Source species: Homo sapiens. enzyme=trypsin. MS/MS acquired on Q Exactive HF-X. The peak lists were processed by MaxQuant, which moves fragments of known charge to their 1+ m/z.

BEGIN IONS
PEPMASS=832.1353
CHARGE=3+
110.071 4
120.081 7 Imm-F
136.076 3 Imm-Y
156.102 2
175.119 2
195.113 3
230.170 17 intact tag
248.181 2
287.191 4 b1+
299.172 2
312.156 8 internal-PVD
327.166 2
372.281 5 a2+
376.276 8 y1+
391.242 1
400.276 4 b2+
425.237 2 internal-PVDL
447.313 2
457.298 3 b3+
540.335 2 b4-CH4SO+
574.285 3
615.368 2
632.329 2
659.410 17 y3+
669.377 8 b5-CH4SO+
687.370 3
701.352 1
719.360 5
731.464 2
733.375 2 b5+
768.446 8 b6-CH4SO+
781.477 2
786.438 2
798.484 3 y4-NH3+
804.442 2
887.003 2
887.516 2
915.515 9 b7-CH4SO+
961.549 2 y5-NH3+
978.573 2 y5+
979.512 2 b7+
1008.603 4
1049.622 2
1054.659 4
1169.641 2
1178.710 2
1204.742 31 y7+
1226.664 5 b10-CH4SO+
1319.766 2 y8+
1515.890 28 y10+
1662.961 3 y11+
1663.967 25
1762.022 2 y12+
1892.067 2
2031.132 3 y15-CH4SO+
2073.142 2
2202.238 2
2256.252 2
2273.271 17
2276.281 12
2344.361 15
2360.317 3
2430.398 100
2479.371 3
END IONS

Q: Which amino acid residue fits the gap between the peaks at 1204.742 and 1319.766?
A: The residue mass of aspartate (D) is 115.027, which matches the gap of 115.024.

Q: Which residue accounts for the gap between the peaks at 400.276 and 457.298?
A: The distance between the peaks is 57.022, which fits the residue mass of glycine (G), 57.021.

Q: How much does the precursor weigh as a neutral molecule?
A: M = (m/z − 1.00728) × 3 = 2493.384 Da.

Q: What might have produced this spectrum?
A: (tmt)-GLGM(ox)EVFPVDLIYRPWK(tmt) - very strong, 99%

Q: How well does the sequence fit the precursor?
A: A theoretical m/z of 832.1359 puts the error at -0.8 ppm.

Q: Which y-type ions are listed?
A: y1, y3, y5, y7, y8, y10, y11 and y12.

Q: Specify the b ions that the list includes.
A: b1, b2, b3, b5 and b7.